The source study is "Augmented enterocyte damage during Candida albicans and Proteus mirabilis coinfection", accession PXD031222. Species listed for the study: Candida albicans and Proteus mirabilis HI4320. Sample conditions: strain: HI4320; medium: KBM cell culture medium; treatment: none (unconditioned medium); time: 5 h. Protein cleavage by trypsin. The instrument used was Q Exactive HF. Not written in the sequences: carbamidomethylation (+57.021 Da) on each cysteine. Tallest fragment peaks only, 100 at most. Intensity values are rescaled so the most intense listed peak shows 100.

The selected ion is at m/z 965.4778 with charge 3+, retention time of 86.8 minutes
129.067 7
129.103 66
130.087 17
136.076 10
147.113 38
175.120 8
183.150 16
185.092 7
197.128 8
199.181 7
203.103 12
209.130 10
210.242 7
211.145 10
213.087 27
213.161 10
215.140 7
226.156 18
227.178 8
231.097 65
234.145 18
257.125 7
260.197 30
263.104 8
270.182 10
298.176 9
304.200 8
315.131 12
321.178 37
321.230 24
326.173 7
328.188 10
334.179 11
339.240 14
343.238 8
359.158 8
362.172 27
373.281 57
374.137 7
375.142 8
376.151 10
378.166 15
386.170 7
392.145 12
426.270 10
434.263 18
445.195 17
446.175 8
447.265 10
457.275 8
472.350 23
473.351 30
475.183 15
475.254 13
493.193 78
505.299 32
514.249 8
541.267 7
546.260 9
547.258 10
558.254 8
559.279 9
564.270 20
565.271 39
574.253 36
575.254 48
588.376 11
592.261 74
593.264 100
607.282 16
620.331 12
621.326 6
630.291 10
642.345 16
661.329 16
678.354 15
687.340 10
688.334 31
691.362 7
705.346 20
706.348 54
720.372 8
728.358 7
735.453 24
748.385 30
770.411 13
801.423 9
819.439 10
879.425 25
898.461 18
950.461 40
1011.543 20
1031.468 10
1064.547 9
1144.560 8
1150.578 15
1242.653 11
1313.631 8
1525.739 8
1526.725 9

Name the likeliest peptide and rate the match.
KPISSEGAQIKDDPDYSIAMGADALSSK
Confidence in the match: 0.98

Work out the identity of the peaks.
y1 +K = 147.11 | y2 +S = 234.15 | y3 +S = 321.18 | y4 +L = 434.26 | y5 +A = 505.30 | y6 +D = 620.33 | y7 +A = 691.36 | y8 +G = 748.39 | y9 +M = 879.43 | y10 +A = 950.46 | y12 +SI = 1150.58 | y13 +Y = 1313.63 | y15 +PD = 1525.74 | b2 +KP = 226.16 | b3 +I = 339.24 | b4 +S = 426.27 | b6 +SE = 642.35 | b8 +GA = 770.41 | b9 +Q = 898.46 | b10 +I = 1011.54 | y1-H2O = 129.10 | y1-NH3 = 130.09 | b2-NH3 = 209.13 | b3-H2O = 321.23 | internal-GAQ = 257.13 | internal-PIS = 298.18 | internal-GADA = 315.13 | internal-KDD = 359.16 | internal-PDY = 376.15 | internal-EGAQ = 386.17 | internal-PISSE = 514.25 | immonium Y = 136.08

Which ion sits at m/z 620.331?
m/z 620.331 represents y6, namely the last 6 residues (DALSSK), charge 1+.

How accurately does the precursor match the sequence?
The computed m/z is 965.4744; the error is therefore +3.5 ppm.

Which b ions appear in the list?
b2, b3, b4, b6, b8, b9 and b10.